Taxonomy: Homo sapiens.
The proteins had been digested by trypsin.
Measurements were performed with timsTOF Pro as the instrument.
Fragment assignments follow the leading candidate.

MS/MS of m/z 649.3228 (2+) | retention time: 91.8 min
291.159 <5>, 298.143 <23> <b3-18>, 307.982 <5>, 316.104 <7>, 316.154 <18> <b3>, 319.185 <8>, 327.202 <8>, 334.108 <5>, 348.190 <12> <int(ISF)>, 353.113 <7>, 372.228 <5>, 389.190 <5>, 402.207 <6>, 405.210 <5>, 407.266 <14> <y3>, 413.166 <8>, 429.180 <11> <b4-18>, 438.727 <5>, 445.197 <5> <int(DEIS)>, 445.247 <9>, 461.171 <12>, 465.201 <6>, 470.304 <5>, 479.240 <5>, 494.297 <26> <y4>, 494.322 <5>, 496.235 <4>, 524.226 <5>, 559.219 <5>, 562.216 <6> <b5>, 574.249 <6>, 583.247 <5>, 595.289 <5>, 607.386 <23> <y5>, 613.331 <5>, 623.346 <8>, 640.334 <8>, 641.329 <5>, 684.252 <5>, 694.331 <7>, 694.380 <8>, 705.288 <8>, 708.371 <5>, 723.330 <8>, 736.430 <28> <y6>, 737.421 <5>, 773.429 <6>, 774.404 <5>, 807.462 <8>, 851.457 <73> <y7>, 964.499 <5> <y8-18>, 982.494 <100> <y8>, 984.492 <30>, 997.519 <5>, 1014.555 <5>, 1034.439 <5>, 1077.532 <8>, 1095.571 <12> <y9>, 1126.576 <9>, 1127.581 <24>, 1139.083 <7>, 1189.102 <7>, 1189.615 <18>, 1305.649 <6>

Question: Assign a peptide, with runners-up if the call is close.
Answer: DSLMDEISFLK (0.99)

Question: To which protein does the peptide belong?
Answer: Neurofilament light polypeptide (NEFL, P07196), residues 214 to 224.

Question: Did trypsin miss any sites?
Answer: Missed sites: 0.